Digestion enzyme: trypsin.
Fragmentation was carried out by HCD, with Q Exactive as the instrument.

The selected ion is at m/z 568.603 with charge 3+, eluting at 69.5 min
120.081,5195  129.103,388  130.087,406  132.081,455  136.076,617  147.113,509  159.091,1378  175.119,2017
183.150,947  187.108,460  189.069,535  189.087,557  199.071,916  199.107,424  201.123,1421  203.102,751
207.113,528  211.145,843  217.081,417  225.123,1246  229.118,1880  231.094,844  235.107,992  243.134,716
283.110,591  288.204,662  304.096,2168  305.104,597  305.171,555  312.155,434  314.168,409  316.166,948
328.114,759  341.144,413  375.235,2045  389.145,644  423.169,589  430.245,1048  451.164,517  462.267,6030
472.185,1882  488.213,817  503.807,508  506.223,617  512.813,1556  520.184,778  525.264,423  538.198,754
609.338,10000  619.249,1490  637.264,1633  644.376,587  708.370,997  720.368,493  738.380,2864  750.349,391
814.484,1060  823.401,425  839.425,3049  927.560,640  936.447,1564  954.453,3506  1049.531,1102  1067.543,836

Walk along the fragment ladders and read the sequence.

Precursor neutral mass is 1702.787 Da (m/z 568.603, charge state 3+).

y series read C-terminus first; origin at water plus a proton (19.018):
y1 175.119: +156.101 = R
y2 288.204: +113.085 = L/I
y3 375.235: +87.031 = S
y4 462.267: +87.032 = S
y5 609.338: +147.071 = F
y6 738.380: +129.042 = E
y7 839.425: +101.045 = T
y8 954.453: +115.028 = D
y9 1067.543: +113.090 = L/I
From: last y ion; to: whole peptide (MH+); difference: 636.25 = an unresolved gap

We read the b series from the N-terminus, starting from a proton (1.007):
b2 189.069: +188.062 = possibly G + M, or S + T (order not shown)
b3 304.096: +115.027 = D
b4 451.164: +147.068 = F
b5 538.198: +87.034 = S
b6 637.264: +99.066 = V
b7 750.349: +113.085 = L/I

These steps get as far as [gap 188.062]DFSVLDTEFSSLR, leaving the gaps open. L = Leu or Ile.

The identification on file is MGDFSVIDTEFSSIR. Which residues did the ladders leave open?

MG weighs 188.062, for the gap of 188.062.
Total: 1702.787 Da calculated, 1702.787 Da from the precursor.

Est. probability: 0.99
Ion assignments: immonium F = 120.081, y1 = 175.119, int(SV) = 187.108, b2 = 189.069, int(DT-28) = 189.087, int(DT-18) = 199.071, int(SI) = 201.123, int(FS-28) = 207.113, int(DT) = 217.081, int(ID) = 229.118, int(FS) = 235.107, y2 = 288.204, b3 = 304.096, y5^2 = 305.171, y3 = 375.235, a4 = 423.169, b4 = 451.164, y4 = 462.267, b5-18 = 520.184, y9-18^2 = 525.264, b5 = 538.198, y5 = 609.338, b6-18 = 619.249, b6 = 637.264, y6-18 = 720.368, y6 = 738.380, b7 = 750.349, y7 = 839.425, y8-18 = 936.447, y8 = 954.453, y9-18 = 1049.531, y9 = 1067.543